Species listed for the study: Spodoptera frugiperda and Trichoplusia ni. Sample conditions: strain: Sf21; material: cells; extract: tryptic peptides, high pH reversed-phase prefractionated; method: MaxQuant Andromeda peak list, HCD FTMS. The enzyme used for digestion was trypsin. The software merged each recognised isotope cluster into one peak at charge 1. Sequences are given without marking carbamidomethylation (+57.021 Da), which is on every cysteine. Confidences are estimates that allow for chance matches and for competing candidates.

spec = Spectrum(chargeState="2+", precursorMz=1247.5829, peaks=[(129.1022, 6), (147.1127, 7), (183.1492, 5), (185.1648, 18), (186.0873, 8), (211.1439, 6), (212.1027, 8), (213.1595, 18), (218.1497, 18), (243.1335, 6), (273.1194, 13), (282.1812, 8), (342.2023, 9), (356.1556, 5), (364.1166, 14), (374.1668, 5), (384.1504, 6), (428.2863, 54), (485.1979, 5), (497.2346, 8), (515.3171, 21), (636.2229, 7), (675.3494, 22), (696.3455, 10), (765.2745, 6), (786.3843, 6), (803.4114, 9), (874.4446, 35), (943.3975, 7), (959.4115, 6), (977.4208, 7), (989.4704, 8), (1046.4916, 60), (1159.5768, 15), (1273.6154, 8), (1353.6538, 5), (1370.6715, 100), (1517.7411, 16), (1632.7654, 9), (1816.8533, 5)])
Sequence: VLESGQTM(ox)DFPNIGDAQCSPLAK - very high, 99%
Formula: C105H168N28O38S2 | Calculated monoisotopic mass: 2493.1516 Da | Intensity explained: 92% | Cleavages seen: 16 of 22 | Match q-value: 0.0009 | From protein: NFU1 iron-sulfur cluster scaffold homolog, mitochondrial (LOC126910678, A0A2H1W6S2) | Stretches of unproven order: V1-L2, S4-M8, P20-L21
Matched peaks:
m/z 147.11: y1
m/z 218.15: y2
m/z 428.29: y4
m/z 515.32: y5
m/z 675.35: y6
m/z 803.41: y7
m/z 874.44: y8
m/z 989.47: y9
m/z 1046.49: y10
m/z 1159.58: y11
m/z 1273.62: y12
m/z 1370.67: y13
m/z 1517.74: y14
m/z 1632.77: y15
m/z 213.16: b2
m/z 342.20: b3
m/z 977.42: b9
m/z 129.10: y1-H2O
m/z 786.38: y7-NH3
m/z 1353.65: y13-NH3
m/z 1816.85: y17-CH4SO
m/z 959.41: b9-H2O
m/z 185.16: a2
m/z 183.15: internal PL-CO
m/z 186.09: internal GQ
m/z 211.14: internal PL
m/z 212.10: internal PN
m/z 243.13: internal LE
m/z 273.12: internal SGQ
m/z 282.18: internal PLA
m/z 364.12: internal TM(ox)D
m/z 374.17: internal SGQT
m/z 497.23: internal PNIGD